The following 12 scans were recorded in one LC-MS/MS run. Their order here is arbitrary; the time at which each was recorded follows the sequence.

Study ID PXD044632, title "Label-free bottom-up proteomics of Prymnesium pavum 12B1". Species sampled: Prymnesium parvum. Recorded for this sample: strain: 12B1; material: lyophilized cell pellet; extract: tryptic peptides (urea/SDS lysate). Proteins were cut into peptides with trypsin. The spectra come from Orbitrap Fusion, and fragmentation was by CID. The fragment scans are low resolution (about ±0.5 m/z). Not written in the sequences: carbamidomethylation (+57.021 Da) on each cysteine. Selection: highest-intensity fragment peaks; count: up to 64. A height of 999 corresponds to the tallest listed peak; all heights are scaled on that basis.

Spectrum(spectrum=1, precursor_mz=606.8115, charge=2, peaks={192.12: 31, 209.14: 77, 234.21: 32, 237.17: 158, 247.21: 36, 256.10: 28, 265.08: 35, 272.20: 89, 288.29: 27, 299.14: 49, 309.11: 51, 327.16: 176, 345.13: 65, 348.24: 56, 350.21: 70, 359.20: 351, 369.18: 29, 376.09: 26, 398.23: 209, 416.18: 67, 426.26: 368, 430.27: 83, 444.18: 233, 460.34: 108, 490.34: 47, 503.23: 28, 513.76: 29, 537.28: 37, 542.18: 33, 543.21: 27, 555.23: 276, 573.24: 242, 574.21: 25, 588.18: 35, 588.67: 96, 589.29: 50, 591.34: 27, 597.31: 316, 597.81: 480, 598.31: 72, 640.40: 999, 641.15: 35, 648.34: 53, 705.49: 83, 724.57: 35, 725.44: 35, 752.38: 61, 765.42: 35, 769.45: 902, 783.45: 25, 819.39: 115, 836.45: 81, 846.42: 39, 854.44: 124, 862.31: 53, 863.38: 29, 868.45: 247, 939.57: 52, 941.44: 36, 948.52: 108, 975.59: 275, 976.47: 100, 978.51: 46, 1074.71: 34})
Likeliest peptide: EGSAVEPLASPR
Chance of being right: 0.99
Matched peaks:
272.20 y2 +PR
359.20 y3 +S
430.27 y4 +A
640.40 y6 +PL
769.45 y7 +E
868.45 y8 +V
939.57 y9 +A
513.76 y10++ +S
345.13 b4
444.18 b5 +V
573.24 b6 +E
783.45 b8 +PL
854.44 b9 +A
941.44 b10 +S
752.38 y7-NH3
256.10 b3-H2O
327.16 b4-H2O
426.26 b5-H2O
555.23 b6-H2O
765.42 b8-H2O
836.45 b9-H2O
416.18 a5
597.81 precursor-H2O++
574.21 b6 M+1
RT: 42.9 min

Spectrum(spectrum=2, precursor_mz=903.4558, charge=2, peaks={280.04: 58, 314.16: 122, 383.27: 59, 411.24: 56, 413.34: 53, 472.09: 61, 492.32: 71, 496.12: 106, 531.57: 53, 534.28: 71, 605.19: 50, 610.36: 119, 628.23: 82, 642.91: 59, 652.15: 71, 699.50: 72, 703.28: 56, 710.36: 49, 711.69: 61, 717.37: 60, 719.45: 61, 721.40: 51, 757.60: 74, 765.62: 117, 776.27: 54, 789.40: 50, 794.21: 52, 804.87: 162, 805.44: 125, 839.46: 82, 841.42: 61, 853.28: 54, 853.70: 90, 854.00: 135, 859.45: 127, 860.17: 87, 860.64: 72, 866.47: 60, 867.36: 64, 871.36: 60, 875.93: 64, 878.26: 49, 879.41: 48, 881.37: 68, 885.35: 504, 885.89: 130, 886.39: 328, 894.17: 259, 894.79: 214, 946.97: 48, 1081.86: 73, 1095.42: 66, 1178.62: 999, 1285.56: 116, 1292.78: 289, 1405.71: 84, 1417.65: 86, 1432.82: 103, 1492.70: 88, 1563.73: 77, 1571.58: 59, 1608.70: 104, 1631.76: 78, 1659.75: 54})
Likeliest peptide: NQASLNPTNTIYDAKR
Chance of being right: 0.99
Matched peaks:
765.62 y6
866.47 y7 +T
1178.62 y10 +PTN
1292.78 y11 +N
1405.71 y12 +L
1492.70 y13 +S
1563.73 y14 +A
314.16 b3 +NQA
628.23 b6 +SLN
1432.82 b13
1631.76 b15 +AK
383.27 b4-H2O
496.12 b5-H2O
610.36 b6-H2O
894.17 precursor-H2O++
RT: 53.6 min

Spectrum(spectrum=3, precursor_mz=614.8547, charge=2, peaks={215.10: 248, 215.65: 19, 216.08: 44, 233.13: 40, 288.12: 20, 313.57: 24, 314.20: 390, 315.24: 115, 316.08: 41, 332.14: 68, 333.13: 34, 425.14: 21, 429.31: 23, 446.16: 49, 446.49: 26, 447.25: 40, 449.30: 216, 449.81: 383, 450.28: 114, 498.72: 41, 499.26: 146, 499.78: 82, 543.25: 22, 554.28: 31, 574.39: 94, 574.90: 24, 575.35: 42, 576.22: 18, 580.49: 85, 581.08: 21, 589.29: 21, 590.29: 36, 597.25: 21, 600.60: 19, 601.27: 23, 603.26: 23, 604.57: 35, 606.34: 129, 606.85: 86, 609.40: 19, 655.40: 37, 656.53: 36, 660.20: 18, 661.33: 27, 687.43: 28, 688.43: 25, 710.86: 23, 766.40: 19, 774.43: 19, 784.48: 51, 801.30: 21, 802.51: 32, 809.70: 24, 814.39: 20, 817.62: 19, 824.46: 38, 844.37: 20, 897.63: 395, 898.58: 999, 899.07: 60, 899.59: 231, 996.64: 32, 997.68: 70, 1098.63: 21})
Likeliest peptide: MTVPLIQGTLR
Chance of being right: 0.99
Matched peaks:
446.16 y4
574.39 y5 +Q
687.43 y6 +I
897.63 y8 +PL
449.30 y8++
996.64 y9 +V
499.26 y9++
233.13 b2 +MT
332.14 b3 +V
655.40 b6 +PLI
215.10 b2-H2O
314.20 b3-H2O
766.40 b7-NH3
RT: 88.1 min

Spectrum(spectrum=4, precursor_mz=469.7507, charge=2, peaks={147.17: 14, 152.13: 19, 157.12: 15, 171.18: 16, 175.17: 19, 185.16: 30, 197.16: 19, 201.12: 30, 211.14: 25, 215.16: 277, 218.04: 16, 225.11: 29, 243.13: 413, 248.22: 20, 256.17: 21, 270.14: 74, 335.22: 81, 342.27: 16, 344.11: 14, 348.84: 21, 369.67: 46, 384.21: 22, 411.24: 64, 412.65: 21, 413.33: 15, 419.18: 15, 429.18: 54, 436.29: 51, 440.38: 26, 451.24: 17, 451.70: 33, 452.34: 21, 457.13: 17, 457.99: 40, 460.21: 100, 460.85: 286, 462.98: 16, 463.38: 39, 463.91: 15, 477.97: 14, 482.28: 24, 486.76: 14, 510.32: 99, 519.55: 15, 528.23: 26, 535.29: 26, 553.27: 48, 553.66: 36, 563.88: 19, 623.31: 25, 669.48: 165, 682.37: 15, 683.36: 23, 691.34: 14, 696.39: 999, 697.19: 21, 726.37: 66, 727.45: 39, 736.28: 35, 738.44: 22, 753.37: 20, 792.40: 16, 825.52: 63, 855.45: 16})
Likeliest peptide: LEWVYTK
Chance of being right: 0.99
Matched peaks:
510.32 y4
696.39 y5 +W
348.84 y5++
825.52 y6 +E
243.13 b2 +LE
429.18 b3 +W
528.23 b4 +V
225.11 b2-H2O
215.16 a2
460.85 precursor-H2O++
RT: 68.9 min

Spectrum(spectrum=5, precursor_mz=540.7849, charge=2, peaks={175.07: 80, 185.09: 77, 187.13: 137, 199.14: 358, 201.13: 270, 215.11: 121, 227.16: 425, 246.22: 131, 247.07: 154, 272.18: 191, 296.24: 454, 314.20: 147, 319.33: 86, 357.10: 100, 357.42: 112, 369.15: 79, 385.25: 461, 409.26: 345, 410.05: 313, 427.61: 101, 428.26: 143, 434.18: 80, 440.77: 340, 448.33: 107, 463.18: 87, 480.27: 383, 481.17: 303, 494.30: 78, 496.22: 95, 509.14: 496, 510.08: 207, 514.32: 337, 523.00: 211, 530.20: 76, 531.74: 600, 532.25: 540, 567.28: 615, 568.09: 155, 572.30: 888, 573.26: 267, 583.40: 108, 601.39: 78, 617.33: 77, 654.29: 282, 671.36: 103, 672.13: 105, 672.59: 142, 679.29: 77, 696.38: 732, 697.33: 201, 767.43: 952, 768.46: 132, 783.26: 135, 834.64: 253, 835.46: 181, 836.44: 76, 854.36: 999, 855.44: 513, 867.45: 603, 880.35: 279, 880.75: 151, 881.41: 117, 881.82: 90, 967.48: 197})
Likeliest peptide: LSLAESAYAR
Chance of being right: 0.99
Matched peaks:
175.07 y1 +R
246.22 y2 +A
409.26 y3 +Y
480.27 y4 +A
567.28 y5 +S
696.38 y6 +E
767.43 y7 +A
880.35 y8 +L
440.77 y8++
967.48 y9 +S
201.13 b2 +LS
314.20 b3 +L
385.25 b4 +A
514.32 b5 +E
601.39 b6 +S
679.29 y6-NH3
296.24 b3-H2O
496.22 b5-H2O
583.40 b6-H2O
654.29 b7-H2O
531.74 precursor-H2O++
568.09 y5 M+1
697.33 y6 M+1
768.46 y7 M+1
RT: 58.4 min

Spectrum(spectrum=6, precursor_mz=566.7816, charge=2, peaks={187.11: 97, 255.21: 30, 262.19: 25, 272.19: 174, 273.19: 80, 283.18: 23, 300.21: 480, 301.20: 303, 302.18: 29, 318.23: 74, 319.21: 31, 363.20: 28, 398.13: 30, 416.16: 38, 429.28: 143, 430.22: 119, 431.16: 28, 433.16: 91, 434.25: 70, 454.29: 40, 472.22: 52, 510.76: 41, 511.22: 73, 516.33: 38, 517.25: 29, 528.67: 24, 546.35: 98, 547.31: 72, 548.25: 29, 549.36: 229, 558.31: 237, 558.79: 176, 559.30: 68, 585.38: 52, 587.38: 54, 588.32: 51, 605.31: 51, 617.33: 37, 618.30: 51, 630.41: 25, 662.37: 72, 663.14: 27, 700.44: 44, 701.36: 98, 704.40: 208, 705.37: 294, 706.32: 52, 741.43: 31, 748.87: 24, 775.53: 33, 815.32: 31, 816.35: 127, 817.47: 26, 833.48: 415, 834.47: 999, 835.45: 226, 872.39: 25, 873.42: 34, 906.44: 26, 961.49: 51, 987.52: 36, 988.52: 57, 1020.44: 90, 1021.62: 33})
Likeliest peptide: IWESALDGNK
Chance of being right: 0.99
Matched peaks:
318.23 y3 +GNK
433.16 y4 +D
546.35 y5 +L
617.33 y6 +A
704.40 y7 +S
833.48 y8 +E
300.21 b2 +IW
429.28 b3 +E
516.33 b4 +S
587.38 b5 +A
700.44 b6 +L
872.39 b8 +DG
816.35 y8-NH3
272.19 a2
817.47 y8-NH3 M+1
RT: 60.2 min

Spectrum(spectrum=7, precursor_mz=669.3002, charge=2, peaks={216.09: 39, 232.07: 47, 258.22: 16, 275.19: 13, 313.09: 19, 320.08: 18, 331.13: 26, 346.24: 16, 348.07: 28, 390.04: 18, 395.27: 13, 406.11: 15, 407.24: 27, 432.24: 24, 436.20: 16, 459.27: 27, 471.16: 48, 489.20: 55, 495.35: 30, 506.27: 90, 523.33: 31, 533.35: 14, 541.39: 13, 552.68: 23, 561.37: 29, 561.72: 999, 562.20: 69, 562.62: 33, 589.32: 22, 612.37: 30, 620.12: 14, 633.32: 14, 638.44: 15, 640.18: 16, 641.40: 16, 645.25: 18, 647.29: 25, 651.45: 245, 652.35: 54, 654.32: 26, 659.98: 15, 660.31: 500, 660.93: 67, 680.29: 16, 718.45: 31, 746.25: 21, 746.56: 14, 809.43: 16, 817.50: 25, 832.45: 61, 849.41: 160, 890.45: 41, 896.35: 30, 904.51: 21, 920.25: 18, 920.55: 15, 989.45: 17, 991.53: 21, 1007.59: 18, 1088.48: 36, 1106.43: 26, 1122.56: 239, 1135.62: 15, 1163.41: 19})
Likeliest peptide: NTPESEM[Oxidation]TTVGR
Chance of being right: 0.99
Matched peaks:
232.07 y2 +GR
331.13 y3 +V
432.24 y4 +T
896.35 y8
1122.56 y10 +PE
561.72 y10++
612.37 y11++ +T
216.09 b2 +NT
1106.43 b10
1088.48 b10-H2O
660.31 precursor-H2O++
RT: 22.3 min

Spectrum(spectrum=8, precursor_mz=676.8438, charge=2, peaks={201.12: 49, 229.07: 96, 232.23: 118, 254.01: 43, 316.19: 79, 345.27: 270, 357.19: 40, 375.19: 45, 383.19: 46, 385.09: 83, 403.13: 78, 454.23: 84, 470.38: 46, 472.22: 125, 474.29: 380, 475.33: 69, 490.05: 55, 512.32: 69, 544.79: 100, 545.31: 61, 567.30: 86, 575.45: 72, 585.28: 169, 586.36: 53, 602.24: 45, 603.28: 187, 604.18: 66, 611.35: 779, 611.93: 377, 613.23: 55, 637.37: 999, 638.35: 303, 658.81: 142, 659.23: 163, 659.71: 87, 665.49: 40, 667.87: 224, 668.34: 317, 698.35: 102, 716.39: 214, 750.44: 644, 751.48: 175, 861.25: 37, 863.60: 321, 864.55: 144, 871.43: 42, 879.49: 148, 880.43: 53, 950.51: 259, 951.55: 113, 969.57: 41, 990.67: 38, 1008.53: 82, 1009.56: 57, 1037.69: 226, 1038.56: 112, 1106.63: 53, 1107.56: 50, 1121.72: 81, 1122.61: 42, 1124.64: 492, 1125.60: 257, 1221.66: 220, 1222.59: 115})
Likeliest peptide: MPSSSLLYELGR
Chance of being right: 0.99
Matched peaks:
232.23 y2 +GR
345.27 y3 +L
474.29 y4 +E
637.37 y5 +Y
750.44 y6 +L
863.60 y7 +L
950.51 y8 +S
1037.69 y9 +S
1124.64 y10 +S
1221.66 y11 +P
611.35 y11++
229.07 b2 +MP
316.19 b3 +S
403.13 b4 +S
603.28 b6 +SL
716.39 b7 +L
879.49 b8 +Y
1008.53 b9 +E
1121.72 b10 +L
1106.63 y10-H2O
385.09 b4-H2O
472.22 b5-H2O
585.28 b6-H2O
698.35 b7-H2O
201.12 a2
375.19 a4
668.34 precursor-H2O++
475.33 y4 M+1
586.36 b6-H2O M+1
604.18 b6 M+1
638.35 y5 M+1
751.48 y6 M+1
864.55 y7 M+1
880.43 b8 M+1
951.55 y8 M+1
1009.56 b9 M+1
1038.56 y9 M+1
1122.61 b10 M+1
1125.60 y10 M+1
1222.59 y11 M+1
RT: 93.0 min

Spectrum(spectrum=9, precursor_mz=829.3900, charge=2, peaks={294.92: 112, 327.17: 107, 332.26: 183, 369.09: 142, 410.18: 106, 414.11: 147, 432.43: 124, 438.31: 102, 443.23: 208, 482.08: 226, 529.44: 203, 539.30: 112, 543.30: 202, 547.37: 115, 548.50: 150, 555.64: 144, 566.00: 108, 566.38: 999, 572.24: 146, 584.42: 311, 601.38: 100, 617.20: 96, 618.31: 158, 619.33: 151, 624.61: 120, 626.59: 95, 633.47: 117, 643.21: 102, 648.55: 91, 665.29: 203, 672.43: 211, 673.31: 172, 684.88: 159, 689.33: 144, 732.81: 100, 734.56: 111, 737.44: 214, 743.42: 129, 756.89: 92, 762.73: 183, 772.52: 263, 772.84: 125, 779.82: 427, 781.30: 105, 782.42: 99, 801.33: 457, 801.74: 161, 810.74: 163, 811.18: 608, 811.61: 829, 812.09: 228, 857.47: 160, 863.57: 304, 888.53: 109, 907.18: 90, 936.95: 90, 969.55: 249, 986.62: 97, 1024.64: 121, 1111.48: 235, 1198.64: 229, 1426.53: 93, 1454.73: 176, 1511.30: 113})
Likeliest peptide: GRAEEEEPAAASQGAGK
Chance of being right: 0.99
Matched peaks:
332.26 y4
547.37 y6 +SQ
618.31 y7 +A
689.33 y8 +A
857.47 y10 +PA
986.62 y11 +E
543.30 b5
801.33 b7 +EE
969.55 b9 +PA
1111.48 b11 +AA
1198.64 b12 +S
1454.73 b15 +QGA
601.38 y7-NH3
743.42 y9-NH3
672.43 b6 or y8-NH3
RT: 17.0 min

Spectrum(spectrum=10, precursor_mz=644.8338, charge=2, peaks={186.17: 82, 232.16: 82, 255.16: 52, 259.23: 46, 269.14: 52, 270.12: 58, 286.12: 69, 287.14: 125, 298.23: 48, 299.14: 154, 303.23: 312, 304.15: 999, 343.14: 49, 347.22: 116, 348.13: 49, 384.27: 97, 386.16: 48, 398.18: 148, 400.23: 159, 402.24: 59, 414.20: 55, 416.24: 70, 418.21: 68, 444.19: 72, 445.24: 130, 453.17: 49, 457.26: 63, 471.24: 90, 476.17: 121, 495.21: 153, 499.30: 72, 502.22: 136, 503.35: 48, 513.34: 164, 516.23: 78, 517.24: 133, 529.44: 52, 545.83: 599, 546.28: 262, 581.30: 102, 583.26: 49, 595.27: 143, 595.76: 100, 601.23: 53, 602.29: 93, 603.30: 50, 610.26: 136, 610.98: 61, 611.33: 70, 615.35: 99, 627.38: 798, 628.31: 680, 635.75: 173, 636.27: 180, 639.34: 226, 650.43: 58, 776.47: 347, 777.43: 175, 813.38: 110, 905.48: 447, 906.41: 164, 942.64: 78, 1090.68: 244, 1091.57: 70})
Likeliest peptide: VVGKEHYETAR
Chance of being right: 0.99
Matched peaks:
347.22 y3 +TAR
476.17 y4 +E
639.34 y5 +Y
776.47 y6 +H
905.48 y7 +E
453.17 y7++
517.24 y8++ +K
1090.68 y9 +G
545.83 y9++
595.27 y10++ +V
384.27 b4
513.34 b5 +E
650.43 b6 +H
813.38 b7 +Y
942.64 b8 +E
635.75 precursor-H2O++
777.43 y6 M+1
906.41 y7 M+1
1091.57 y9 M+1
RT: 10.0 min

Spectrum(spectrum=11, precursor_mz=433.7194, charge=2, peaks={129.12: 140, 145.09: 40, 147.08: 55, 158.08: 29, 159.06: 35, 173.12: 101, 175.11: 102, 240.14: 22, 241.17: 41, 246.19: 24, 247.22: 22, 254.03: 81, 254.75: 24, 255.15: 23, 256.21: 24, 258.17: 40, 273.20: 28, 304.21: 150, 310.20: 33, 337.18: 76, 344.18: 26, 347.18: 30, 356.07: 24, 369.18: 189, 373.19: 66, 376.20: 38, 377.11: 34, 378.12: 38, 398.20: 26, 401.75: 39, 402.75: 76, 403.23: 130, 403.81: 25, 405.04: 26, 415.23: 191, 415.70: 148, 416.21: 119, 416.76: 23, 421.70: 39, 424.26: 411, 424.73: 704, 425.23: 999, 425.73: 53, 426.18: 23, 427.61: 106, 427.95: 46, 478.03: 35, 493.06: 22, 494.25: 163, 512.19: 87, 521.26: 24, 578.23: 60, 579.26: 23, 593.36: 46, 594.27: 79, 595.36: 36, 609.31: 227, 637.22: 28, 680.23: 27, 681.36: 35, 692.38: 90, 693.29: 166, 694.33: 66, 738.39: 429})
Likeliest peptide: KEDTFAR
Chance of being right: 0.95
Matched peaks:
175.11 y1 +R
246.19 y2 +A
494.25 y4 +TF
609.31 y5 +D
738.39 y6 +E
258.17 b2 +KE
373.19 b3 +D
692.38 b6 +TFA
158.08 y1-NH3
376.20 y3-NH3
240.14 b2-H2O
241.17 b2-NH3
356.07 b3-NH3
424.73 precursor-H2O++
RT: 8.8 min

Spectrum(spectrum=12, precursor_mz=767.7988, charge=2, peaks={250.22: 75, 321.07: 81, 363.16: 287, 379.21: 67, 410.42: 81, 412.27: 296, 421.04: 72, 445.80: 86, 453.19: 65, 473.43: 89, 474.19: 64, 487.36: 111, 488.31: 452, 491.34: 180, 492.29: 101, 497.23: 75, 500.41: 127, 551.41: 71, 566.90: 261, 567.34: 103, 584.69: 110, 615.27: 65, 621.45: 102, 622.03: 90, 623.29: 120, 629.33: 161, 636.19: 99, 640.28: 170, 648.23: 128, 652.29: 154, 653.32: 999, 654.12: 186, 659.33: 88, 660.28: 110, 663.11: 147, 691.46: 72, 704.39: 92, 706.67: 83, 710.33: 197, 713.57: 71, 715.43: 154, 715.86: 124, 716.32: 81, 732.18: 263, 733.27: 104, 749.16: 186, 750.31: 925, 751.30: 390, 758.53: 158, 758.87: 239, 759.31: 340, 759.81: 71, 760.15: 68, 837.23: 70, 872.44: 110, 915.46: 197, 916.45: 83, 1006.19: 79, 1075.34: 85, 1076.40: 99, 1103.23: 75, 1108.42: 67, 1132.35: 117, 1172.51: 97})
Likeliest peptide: DTADGCGTQEHGMR
Chance of being right: 0.99
Matched peaks:
363.16 y3 +GMR
500.41 y4 +H
629.33 y5 +E
915.46 y8 +GTQ
1075.34 y9 +C
1132.35 y10 +G
566.90 y10++
710.33 y13++ +TAD
1172.51 b11
659.33 b7-H2O
758.87 precursor-H2O++
916.45 y8 M+1
RT: 15.4 min